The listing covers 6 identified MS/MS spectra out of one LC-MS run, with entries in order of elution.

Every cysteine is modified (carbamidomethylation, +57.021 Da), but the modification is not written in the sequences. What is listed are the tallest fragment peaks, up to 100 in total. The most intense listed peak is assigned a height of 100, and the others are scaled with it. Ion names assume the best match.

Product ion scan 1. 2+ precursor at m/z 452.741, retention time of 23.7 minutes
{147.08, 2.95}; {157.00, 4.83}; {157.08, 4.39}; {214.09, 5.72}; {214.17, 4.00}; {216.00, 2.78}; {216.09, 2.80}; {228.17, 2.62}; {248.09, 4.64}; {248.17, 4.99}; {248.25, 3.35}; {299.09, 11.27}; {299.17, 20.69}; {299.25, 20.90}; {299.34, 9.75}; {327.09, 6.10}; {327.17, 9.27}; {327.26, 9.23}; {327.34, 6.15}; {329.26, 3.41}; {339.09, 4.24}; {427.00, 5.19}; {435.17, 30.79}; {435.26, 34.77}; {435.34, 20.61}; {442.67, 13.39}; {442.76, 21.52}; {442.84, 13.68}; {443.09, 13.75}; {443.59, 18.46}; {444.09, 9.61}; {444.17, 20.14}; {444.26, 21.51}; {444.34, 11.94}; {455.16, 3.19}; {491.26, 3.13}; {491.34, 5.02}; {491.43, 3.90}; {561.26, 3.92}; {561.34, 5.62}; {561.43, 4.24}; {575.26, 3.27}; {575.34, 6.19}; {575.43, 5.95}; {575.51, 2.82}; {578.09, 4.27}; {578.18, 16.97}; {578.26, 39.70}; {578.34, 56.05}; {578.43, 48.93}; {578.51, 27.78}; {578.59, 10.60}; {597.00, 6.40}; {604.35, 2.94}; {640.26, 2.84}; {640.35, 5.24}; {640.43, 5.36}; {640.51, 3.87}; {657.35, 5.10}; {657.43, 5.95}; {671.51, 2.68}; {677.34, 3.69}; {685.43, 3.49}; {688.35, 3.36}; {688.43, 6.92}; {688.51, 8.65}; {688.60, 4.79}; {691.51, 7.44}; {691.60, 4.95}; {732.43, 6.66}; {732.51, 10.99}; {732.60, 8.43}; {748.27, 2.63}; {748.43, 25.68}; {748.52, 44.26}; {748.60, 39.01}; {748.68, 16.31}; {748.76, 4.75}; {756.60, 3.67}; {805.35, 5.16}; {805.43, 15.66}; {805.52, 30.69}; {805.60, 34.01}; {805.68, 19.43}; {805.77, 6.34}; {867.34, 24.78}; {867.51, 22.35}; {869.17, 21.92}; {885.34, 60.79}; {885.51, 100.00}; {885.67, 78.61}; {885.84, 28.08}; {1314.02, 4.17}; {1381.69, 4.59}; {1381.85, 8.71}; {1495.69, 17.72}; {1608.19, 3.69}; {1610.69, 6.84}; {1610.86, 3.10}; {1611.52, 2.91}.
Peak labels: 147.08 y(1), 248.17 y(2), 491.34 y(4), 578.34 y(5), 691.51 y(6), 748.52 y(7), 805.60 y(8), 157.08 b(2), 214.09 b(3), 327.17 b(4), 657.43 b(7), 561.34 y(5)-NH3, 640.43 b(7)-NH3, 299.25 a(4), 444.17 parent-H2O^2
Putative IDs:
- VGGISNETK: 90%

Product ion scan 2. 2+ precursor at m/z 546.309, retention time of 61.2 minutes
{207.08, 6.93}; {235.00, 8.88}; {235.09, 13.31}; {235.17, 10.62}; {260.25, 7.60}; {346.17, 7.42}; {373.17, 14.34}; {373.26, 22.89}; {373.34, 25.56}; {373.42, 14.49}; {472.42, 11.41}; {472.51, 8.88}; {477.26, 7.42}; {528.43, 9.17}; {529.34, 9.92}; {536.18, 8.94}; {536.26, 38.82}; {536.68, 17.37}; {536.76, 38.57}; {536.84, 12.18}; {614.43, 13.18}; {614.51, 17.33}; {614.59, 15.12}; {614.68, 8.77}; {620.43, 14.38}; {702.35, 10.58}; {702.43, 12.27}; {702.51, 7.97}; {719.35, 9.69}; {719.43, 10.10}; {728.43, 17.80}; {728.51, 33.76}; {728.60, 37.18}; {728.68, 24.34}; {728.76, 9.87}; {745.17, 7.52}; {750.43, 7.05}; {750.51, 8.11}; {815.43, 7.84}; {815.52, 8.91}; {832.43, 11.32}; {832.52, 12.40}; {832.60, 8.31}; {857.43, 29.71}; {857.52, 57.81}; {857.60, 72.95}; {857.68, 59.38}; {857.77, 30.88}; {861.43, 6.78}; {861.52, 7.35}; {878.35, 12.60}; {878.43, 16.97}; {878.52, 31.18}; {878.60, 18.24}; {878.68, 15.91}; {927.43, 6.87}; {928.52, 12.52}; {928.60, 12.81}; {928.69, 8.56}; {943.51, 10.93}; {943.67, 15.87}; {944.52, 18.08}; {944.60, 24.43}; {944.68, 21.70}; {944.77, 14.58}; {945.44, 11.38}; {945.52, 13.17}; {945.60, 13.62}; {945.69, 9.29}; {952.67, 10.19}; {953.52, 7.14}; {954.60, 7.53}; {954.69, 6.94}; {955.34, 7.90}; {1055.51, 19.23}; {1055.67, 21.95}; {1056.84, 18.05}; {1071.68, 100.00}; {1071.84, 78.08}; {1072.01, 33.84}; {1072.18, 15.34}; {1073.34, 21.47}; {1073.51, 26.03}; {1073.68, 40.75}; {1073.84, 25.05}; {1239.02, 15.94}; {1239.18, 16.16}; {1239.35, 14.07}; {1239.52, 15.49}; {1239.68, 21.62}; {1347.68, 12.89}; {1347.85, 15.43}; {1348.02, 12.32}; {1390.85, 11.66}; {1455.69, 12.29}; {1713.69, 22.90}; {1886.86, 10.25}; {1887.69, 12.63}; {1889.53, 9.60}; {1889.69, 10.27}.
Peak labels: 260.25 y(2), 373.34 y(3), 472.42 y(4), 614.51 y(6), 728.60 y(7), 857.60 y(8), 944.60 y(9), 235.09 b(2), 620.43 b(6), 719.43 b(7), 832.52 b(8), 346.17 b(3)-H2O, 702.43 b(7)-NH3, 815.52 b(8)-NH3, 928.60 b(9)-NH3, 207.08 a(2)
Putative IDs:
- FSENAAVLIK: 90%

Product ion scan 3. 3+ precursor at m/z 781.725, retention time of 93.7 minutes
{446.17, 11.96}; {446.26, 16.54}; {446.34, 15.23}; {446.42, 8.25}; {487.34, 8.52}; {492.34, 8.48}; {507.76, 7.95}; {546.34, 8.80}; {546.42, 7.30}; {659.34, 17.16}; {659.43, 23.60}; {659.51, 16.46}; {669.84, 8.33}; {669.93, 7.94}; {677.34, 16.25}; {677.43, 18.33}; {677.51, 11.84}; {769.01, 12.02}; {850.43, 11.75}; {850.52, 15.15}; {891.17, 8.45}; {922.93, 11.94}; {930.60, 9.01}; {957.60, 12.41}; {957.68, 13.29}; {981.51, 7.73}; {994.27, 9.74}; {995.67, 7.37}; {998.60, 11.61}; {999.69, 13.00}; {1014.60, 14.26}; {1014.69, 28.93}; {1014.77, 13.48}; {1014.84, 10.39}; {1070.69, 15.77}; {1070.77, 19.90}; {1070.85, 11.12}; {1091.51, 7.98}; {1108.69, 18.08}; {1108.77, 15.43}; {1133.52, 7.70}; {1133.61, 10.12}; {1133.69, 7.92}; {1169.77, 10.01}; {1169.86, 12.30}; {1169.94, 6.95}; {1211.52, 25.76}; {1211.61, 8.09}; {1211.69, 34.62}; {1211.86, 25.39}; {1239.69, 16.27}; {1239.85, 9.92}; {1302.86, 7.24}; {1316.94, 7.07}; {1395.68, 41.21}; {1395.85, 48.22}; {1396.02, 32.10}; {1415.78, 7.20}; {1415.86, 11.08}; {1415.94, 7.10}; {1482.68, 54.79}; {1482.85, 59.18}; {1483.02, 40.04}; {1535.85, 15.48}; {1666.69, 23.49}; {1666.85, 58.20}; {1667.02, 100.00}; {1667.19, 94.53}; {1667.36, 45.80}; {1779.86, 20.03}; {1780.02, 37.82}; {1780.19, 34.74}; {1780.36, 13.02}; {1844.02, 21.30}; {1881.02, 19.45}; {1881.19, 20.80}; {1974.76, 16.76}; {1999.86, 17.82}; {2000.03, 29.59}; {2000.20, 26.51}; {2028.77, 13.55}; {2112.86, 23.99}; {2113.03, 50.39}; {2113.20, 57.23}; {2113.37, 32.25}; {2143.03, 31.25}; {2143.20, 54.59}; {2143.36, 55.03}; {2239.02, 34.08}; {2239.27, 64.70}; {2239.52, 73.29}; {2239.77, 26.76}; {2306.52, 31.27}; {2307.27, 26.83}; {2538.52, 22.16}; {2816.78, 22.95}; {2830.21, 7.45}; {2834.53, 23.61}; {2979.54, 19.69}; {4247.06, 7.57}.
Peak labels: 446.26 y(4), 850.52 y(8), 981.51 y(9), 1239.69 y(12), 669.84 y(13)^2, 1395.85 y(14), 1482.85 y(15), 1667.02 y(17), 1780.02 y(18), 1881.19 y(19), 2143.36 y(21), 677.43 b(6), 1108.69 y(11)-NH3, 1535.85 y(16)-H2O, 546.34 b(5)-H2O, 659.43 b(6)-H2O, 930.60 b(9)-H2O
Putative IDs:
- ISFDTIIASGVNGSMPHAVPSDK: 90%

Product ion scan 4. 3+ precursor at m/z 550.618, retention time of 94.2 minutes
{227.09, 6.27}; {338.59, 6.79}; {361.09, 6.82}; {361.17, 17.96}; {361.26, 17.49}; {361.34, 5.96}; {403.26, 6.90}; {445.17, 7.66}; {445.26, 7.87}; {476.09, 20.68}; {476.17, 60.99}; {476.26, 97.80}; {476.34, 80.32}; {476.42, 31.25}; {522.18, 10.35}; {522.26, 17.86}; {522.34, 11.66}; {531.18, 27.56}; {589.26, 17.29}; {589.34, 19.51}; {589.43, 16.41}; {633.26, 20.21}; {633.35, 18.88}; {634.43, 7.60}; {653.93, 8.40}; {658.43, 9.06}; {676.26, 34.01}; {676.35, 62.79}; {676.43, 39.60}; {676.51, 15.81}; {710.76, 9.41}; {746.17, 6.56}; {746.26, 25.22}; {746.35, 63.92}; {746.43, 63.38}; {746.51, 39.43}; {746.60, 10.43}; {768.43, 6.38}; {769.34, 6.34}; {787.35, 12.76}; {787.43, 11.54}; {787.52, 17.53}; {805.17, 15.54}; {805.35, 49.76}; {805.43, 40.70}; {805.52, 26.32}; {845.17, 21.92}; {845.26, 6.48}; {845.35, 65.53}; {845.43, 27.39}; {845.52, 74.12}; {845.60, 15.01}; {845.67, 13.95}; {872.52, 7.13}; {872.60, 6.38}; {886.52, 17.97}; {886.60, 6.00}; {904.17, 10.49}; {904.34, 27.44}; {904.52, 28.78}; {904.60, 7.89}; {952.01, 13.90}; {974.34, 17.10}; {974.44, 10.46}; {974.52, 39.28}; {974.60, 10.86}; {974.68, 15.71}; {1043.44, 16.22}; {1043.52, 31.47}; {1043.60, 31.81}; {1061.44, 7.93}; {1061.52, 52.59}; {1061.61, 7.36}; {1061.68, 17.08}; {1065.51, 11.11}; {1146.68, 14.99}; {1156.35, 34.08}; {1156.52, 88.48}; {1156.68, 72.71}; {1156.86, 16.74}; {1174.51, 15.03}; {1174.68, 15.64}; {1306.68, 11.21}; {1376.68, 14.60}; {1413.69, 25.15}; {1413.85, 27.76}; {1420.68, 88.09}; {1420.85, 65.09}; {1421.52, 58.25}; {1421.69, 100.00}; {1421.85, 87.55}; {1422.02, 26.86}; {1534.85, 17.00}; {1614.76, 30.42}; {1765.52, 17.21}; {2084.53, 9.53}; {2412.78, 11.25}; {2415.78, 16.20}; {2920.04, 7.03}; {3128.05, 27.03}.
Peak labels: 361.17 y(3), 476.26 y(4), 589.34 y(5), 676.35 y(6), 338.59 y(6)^2, 805.35 y(7), 403.26 y(7)^2, 904.52 y(8), 633.26 b(6), 746.35 b(7), 845.52 b(8), 974.52 b(9), 1061.52 b(10), 531.18 b(10)^2, 1174.68 b(11), 1376.68 b(13), 658.43 y(6)-H2O, 787.35 y(7)-H2O, 886.52 y(8)-H2O, 1413.69 y(13)-H2O, 1043.52 b(10)-H2O, 522.26 b(10)-H2O^2
Putative IDs:
- FADGEILVESIDSVR: 99%

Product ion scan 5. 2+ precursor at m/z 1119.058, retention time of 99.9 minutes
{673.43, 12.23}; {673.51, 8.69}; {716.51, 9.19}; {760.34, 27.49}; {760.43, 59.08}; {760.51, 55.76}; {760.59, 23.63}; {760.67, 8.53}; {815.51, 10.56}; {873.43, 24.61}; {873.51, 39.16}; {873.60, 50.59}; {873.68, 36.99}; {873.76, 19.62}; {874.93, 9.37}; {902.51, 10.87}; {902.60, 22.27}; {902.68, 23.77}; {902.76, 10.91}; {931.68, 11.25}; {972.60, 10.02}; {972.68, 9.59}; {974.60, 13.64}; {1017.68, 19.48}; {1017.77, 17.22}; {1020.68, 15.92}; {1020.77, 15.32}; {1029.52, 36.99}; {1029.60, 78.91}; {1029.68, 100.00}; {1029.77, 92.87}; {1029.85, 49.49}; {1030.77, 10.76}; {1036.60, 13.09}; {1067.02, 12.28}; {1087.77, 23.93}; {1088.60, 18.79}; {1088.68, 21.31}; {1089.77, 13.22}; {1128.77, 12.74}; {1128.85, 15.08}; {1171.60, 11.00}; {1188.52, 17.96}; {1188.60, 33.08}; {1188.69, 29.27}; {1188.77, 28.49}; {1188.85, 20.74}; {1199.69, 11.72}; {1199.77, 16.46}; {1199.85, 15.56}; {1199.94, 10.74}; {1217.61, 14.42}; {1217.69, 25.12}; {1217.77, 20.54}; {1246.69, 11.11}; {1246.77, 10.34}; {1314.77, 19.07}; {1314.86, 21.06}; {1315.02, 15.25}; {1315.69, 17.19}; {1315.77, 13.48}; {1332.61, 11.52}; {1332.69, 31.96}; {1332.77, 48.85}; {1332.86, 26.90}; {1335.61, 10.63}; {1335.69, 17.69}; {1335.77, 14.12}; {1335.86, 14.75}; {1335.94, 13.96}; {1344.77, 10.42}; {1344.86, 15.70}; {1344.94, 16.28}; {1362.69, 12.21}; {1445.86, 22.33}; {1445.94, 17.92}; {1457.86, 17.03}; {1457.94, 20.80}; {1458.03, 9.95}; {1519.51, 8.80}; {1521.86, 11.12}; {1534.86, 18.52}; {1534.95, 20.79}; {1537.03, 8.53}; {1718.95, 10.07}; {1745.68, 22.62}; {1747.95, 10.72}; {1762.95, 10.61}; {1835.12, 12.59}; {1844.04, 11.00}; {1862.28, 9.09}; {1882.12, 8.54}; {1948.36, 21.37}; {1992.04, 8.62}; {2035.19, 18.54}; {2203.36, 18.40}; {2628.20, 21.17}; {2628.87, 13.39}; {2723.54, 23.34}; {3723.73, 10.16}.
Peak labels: 716.51 y(6), 815.51 y(7), 902.68 y(8), 1017.68 y(9), 1088.68 y(10), 1217.69 y(11), 1332.77 y(12), 1445.86 y(13), 1718.95 y(15), 1882.12 y(16), 1020.68 b(8), 1335.69 b(11), 1521.86 b(13), 1747.95 b(15), 1992.04 b(17), 1199.77 y(11)-H2O, 1314.77 y(12)-H2O, 1089.77 y(10) isotope
Putative IDs:
- KLNYCIIDEADSVLIDEAR: 90%

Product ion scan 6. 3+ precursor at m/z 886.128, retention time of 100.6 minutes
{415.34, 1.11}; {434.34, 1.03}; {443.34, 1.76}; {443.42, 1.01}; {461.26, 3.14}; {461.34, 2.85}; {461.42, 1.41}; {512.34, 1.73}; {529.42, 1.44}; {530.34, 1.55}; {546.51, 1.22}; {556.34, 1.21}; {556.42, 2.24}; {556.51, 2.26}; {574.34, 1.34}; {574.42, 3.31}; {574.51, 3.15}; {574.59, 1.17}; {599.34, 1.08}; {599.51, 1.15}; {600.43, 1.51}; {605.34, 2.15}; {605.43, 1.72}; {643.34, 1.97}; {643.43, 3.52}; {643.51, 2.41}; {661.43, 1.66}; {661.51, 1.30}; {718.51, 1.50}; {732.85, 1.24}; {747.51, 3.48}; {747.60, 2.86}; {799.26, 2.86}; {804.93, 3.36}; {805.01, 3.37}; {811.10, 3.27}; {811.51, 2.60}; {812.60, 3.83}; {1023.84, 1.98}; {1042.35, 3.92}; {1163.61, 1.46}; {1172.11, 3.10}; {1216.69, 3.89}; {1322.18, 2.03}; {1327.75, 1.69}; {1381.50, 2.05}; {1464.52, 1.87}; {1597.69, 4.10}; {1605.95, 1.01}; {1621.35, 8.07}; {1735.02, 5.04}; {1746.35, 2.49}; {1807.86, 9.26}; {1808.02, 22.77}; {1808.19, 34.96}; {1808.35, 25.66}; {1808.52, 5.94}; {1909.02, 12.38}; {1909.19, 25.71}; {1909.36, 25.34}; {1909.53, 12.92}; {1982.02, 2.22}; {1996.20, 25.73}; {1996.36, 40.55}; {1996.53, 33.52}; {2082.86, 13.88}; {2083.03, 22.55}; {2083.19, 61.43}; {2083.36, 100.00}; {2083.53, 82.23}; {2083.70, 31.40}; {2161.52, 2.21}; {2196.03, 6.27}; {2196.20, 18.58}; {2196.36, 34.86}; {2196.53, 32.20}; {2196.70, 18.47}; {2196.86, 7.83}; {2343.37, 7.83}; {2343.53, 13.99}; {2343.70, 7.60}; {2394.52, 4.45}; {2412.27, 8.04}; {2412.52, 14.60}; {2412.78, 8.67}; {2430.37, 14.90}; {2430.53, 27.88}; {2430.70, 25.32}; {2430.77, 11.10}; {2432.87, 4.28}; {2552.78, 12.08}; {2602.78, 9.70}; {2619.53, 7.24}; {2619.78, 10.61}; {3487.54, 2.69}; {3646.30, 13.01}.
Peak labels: 747.51 y(13)^2, 1808.19 y(16), 1909.19 y(17), 1996.36 y(18), 2083.36 y(19), 1042.35 y(19)^2, 2196.36 y(20), 2343.53 y(21), 2430.53 y(22), 811.10 y(22)^3, 461.34 b(4), 574.42 b(5), 2412.52 y(22)-H2O, 643.43 b(6)-H2O
Putative IDs:
- LLSFLSSTGQEACEVAYINALNKK: 90%

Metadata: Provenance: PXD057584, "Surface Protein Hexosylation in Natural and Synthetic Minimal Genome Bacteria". The study covers Mycoplasmoides genitalium G37 and Mycoplasma mycoides subsp. capri str. GM12. Experimental condition: strain: JCVI-Syn3A; material: membrane-enriched cell fraction; genotype: synthetic minimal genome; medium: SP4 medium with 3 mg/mL maltose; time: stationary phase; extract: trypsin/Lys-C digest, C18 cleanup. The digestion used trypsin. The peptides were measured on LTQ Orbitrap Velos Pro. MS2 resolution: low (0.5 m/z tolerance).